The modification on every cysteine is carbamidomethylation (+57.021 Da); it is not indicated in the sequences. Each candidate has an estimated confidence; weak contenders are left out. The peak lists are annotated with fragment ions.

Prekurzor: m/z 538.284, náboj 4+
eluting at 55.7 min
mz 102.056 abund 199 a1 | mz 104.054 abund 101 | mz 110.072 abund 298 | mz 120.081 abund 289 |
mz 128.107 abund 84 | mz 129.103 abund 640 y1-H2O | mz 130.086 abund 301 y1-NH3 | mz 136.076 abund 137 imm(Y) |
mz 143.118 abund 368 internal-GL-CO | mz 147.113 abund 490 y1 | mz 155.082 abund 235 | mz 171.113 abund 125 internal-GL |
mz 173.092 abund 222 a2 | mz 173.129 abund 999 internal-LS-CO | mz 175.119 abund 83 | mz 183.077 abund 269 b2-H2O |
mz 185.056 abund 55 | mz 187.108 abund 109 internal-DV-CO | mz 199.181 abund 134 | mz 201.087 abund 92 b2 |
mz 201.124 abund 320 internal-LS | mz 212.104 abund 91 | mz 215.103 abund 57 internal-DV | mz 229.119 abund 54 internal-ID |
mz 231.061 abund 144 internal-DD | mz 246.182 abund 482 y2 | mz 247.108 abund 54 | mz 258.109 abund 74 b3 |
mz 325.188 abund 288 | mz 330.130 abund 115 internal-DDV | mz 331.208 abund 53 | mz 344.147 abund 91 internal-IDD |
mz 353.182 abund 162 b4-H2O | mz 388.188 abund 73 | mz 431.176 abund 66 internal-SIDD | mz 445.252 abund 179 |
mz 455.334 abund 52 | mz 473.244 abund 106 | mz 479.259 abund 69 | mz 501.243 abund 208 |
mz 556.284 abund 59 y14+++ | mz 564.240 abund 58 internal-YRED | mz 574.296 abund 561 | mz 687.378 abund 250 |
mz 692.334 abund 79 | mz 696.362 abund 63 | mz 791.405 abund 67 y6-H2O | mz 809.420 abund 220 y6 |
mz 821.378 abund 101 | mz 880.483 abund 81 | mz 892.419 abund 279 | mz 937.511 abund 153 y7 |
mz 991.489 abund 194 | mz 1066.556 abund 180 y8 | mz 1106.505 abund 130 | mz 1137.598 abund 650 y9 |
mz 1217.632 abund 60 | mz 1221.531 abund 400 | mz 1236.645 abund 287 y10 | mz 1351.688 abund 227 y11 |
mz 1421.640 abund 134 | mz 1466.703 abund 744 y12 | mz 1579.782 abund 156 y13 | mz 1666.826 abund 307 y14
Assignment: EAGLLSIDDVAEKYREDVK, probability 99%
Molecular formula: C93H152N24O34
Calculated monoisotopic mass: 2149.0903 Da
Share of listed intensity explained: 64%
Bonds covered: 13 of 18

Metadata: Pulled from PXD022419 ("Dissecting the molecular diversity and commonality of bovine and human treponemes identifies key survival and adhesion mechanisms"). Comparative genomics of bovine digital dermatitis treponemes, human treponemes and a bovine gastrointestinal treponeme, supported by shotgun proteomics of the sequenced strains grown in routine culture. Proteomes were used to confirm expression of genes unique to bovine strains, such as the phosphate utilisation cluster and the mannuronic acid sugar pathway. enzyme=trypsin. Instrument used: Q Exactive.